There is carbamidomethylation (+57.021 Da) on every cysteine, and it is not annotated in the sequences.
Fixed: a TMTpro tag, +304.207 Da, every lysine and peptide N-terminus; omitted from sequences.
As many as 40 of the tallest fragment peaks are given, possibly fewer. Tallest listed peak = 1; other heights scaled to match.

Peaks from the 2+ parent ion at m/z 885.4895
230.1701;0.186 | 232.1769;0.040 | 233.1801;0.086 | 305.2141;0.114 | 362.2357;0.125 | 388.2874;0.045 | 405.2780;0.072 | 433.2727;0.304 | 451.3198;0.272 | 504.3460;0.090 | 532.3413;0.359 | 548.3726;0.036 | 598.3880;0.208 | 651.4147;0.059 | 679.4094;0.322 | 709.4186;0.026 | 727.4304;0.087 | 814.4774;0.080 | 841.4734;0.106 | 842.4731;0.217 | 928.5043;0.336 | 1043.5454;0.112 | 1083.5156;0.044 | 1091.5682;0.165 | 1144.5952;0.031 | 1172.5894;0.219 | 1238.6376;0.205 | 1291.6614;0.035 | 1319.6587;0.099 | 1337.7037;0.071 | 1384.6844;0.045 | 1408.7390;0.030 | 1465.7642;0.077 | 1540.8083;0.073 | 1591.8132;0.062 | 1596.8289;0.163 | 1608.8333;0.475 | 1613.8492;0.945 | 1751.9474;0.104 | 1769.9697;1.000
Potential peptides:
1) GAVFYSNEFK, 99%
Theoretical neutral mass: 1768.9645 Da | Error: -0.0 ppm | Matched intensity: 67% | Bonds covered: 9 of 9 | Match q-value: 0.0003 | Source protein: Saccharopine dehydrogenase-like oxidoreductase (SCCPDH, A0A9F2WF51) | Residues: 232-241 | Species: Python bivittatus
Fragment annotation: y1 451.3198, y2 598.3880, y3 727.4304, y4 841.4734, y5 928.5043, y6 1091.5682, y7 1238.6376, y8 1337.7037, y9 1408.7390, b1 362.2357, b2 433.2727, b3 532.3413, b4 679.4094, b5 842.4731, b7 1043.5454, b8 1172.5894, b9 1319.6587, y3-H2O 709.4186, a2 405.2780, a3 504.3460, a4 651.4147, a5 814.4774, a8 1144.5952, a9 1291.6614, p 1769.9697, whole tag 305.2141

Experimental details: Sample organism: Python bivittatus. Experimental condition: material: heart ventricle tissue; mixed: pooled feeding timepoints (TMT multiplex). Digestion of the proteins employed trypsin. The instrument in this experiment was Q Exactive HF-X. Processing: isotope clusters collapsed and converted to charge 1; other peaks left as measured.